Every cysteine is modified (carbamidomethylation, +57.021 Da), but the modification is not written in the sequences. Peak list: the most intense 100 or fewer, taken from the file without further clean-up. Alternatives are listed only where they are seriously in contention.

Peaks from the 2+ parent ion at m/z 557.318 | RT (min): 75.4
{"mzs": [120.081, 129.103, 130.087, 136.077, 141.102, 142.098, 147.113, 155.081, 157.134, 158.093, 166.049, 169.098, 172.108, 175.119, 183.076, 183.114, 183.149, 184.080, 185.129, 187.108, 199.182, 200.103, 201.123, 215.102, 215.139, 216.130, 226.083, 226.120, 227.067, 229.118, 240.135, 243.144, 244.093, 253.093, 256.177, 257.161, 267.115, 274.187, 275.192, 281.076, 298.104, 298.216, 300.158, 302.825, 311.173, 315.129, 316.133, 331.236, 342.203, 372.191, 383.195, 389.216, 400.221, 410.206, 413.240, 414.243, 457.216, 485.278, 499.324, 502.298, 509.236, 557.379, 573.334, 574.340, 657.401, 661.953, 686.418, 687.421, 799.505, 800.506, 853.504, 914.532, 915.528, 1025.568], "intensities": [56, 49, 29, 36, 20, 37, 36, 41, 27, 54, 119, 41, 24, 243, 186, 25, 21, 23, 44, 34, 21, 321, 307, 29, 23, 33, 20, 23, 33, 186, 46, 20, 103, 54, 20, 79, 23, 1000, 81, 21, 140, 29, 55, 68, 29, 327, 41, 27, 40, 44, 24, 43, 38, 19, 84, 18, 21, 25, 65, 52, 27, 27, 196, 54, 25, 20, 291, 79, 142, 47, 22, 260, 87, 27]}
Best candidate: AQDIIALDVR, confident
Mods: none
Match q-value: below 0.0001
Observed mass: 1112.621 Da
Peaks accounted for: 157.134 internal IA-CO, 158.093 y1-NH3+, 172.108 a2+, 175.119 y1+, 183.076 b2-NH3+, 184.080 b2-NH3+ isotope, 185.129 internal IA, 187.108 internal DV-CO, 200.103 b2+, 201.123 internal DI-CO, 215.102 internal DV, 229.118 internal DI, 244.093 internal QD, 256.177 y2-H2O+, 257.161 y2-NH3+, 274.187 y2+, 275.192 y2+ isotope, 298.104 b3-NH3+, 300.158 internal ALD, 315.129 b3+, 316.133 b3+ isotope, 342.203 internal DII, 372.191 y3-NH3+, 389.216 y3+, 410.206 b4-H2O+, 413.240 internal DIIA, 414.243 internal DIIA isotope, 502.298 y4+, 573.334 y5+, 574.340 y5+ isotope, 686.418 y6+, 687.421 y6+ isotope, 799.505 y7+, 800.506 y7+ isotope, 914.532 y8+, 915.528 y8+ isotope, 1025.568 y9-NH3+

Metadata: Species listed for the study: Candida albicans and Proteus mirabilis HI4320. Recorded for this sample: strain: HI4320; medium: KBM cell culture medium; treatment: none (unconditioned medium); time: 5 h. Proteins were subjected to digestion with trypsin. The instrument in this experiment was Q Exactive HF.